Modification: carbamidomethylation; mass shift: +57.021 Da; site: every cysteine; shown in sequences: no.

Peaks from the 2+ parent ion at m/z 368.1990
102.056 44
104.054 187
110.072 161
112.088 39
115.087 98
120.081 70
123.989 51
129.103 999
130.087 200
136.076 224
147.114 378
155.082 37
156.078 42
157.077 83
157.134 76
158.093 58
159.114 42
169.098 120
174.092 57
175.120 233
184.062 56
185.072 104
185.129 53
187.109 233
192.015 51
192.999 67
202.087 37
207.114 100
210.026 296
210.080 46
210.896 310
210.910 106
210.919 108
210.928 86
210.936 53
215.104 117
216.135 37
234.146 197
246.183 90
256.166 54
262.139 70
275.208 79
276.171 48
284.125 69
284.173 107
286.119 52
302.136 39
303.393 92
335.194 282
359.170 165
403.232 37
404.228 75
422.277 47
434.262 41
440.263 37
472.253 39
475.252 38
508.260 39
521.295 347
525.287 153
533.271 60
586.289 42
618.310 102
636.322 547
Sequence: VDSVTSK
P(correct): 99%
Formula: C30H54N8O13; Precursor error: +3.3 ppm; Explained intensity: 45%; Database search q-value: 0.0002; Organism: Drosophila melanogaster; Neutral mass: 734.383 Da; Order not shown by the fragments: none
Peak identities:
102.056 44 unknown
104.054 187 unknown
110.072 161 unknown
112.088 39 unknown
115.087 98 unknown
120.081 70 unknown
123.989 51 unknown
129.103 999 y(1)-H2O
130.087 200 y(1)-NH3
136.076 224 unknown
147.114 378 y(1)
155.082 37 unknown
156.078 42 unknown
157.077 83 unknown
157.134 76 unknown
158.093 58 unknown
159.114 42 unknown
169.098 120 unknown
174.092 57 unknown
175.120 233 unknown
184.062 56 unknown
185.072 104 unknown
185.129 53 unknown
187.109 233 a(2)
192.015 51 unknown
192.999 67 unknown
202.087 37 unknown
207.114 100 unknown
210.026 296 unknown
210.080 46 unknown
210.896 310 unknown
210.910 106 unknown
210.919 108 unknown
210.928 86 unknown
210.936 53 unknown
215.104 117 b(2)
216.135 37 y(2)-H2O
234.146 197 y(2)
246.183 90 unknown
256.166 54 unknown
262.139 70 unknown
275.208 79 unknown
276.171 48 unknown
284.125 69 b(3)-H2O
284.173 107 unknown
286.119 52 unknown
302.136 39 b(3)
303.393 92 unknown
335.194 282 y(3)
359.170 165 unknown
403.232 37 unknown
404.228 75 unknown
422.277 47 unknown
434.262 41 y(4)
440.263 37 unknown
472.253 39 unknown
475.252 38 unknown
508.260 39 unknown
521.295 347 y(5)
525.287 153 unknown
533.271 60 unknown
586.289 42 unknown
618.310 102 y(6)-H2O
636.322 547 y(6)

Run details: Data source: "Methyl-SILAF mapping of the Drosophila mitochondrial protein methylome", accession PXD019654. Derived from Drosophila melanogaster. For digestion, trypsin was used. Fragmented by HCD.